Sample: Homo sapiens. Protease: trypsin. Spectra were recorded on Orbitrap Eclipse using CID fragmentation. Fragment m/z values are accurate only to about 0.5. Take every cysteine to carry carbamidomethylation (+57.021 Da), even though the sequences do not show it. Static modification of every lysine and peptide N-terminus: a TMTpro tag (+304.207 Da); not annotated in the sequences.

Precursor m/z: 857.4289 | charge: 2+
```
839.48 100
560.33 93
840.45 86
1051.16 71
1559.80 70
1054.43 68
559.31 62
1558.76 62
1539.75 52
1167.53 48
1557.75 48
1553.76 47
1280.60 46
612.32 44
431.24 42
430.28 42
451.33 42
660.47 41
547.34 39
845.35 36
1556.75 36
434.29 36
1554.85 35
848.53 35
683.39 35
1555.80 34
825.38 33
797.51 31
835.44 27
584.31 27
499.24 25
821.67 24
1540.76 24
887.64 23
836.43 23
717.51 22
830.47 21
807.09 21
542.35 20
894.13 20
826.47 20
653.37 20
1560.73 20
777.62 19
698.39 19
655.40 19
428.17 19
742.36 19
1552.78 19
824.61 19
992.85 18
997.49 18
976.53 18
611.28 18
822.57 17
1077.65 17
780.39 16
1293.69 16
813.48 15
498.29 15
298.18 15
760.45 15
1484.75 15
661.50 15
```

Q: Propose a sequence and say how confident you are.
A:
* EILGMQTSEMDR, near certain

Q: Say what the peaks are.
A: b1 = 434.29, y8 2+ = 499.24, b2 = 547.34, y10 2+ = 584.31, b3 = 660.47, b3 iso1 = 661.50, b4 = 717.51, b5-H2O = 830.47, b6 = 976.53, y8 = 997.49, y9 = 1054.43, b7 = 1077.65, y10 = 1167.53, y11 = 1280.60, b9 = 1293.69, b11 = 1539.75, b11 iso1 = 1540.76

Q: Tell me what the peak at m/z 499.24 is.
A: m/z 499.24: y8 2+, the last 8 residues (MQTSEMDR), charge 2+.

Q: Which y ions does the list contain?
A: y8, y9, y10 and y11.

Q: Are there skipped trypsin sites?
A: No missed cleavages.

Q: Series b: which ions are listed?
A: b1, b2, b3, b4, b6, b7, b9 and b11.